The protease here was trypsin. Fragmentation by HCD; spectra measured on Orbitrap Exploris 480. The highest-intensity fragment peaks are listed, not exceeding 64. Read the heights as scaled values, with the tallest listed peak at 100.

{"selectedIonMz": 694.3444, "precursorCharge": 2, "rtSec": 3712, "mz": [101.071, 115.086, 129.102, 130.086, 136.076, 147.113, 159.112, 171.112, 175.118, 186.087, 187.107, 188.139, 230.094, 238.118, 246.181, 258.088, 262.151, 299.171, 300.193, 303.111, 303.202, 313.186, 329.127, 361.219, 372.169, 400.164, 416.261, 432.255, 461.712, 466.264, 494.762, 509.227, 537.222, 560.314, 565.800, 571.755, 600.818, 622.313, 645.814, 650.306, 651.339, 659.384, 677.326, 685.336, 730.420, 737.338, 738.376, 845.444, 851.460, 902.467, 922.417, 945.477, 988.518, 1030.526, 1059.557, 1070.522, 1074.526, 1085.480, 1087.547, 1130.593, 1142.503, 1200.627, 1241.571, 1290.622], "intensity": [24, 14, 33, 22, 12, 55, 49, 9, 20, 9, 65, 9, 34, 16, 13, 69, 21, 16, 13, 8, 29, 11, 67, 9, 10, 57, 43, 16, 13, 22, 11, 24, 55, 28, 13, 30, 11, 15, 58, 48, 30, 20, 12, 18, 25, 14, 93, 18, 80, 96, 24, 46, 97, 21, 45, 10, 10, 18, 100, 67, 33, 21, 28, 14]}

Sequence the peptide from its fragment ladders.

The neutral mass calculated from the precursor m/z 694.3444 and charge 2+ is 1386.674 Da.

y series, read from the C-terminus, starting from water plus a proton (19.018):
y1 147.113: +128.095 = K
y2 246.181: +99.068 = V
y3 303.202: +57.021 = G
y4 466.264: +163.062 = Y
y6 651.339: +185.075 = possibly A + N, or G + Q
y7 738.376: +87.037 = S
y8 851.460: +113.084 = L/I
y9 988.518: +137.058 = H
y10 1059.557: +71.039 = A
y11 1130.593: +71.036 = A
y12 1290.622: +160.029 = C(+57.02)
Spacing between the final y ion and MH+: 97.06 = P

b series (read from the N-terminus; start 1.007, a proton):
b2 258.088: +257.081 = possibly C(+57.02) + P
b3 329.127: +71.039 = A
b4 400.164: +71.037 = A
b5 537.222: +137.058 = H
b6 650.306: +113.084 = L/I
b7 737.338: +87.032 = S
b9 922.417: +185.079 = possibly A + N, or G + Q
b10 1085.480: +163.063 = Y
b11 1142.503: +57.023 = G
b12 1241.571: +99.068 = V
The gap from the last b ion to the whole peptide (MH+, less water) is 128.10, which corresponds to K

Sequence with mass gaps: PC(cam)AAHLS<gap 185.079>YGVK. I and L are not distinguished.

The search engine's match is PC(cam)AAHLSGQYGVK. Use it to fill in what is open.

185.079 = GQ (calculated 185.080)
Peptide mass: 1386.671 Da (calculated).

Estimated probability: 99%
Ion assignments:
101.071	Imm-Q
129.102	y1-H2O
130.086	y1-NH3
136.076	Imm-Y
147.113	y1
186.087	internal GQ
230.094	a2
246.181	y2
258.088	b2
303.111	internal C(cam)AA
303.202	y3
329.127	b3
372.169	a4
400.164	b4
461.712	b9++
466.264	y4
494.762	y9++
509.227	a5
537.222	b5
565.800	y11++
571.755	b11++
622.313	a6
645.814	y12++
650.306	b6
651.339	y6
685.336	p-H2O++
737.338	b7
738.376	y7
851.460	y8
922.417	b9
988.518	y9
1059.557	y10
1085.480	b10
1130.593	y11
1142.503	b11
1241.571	b12
1290.622	y12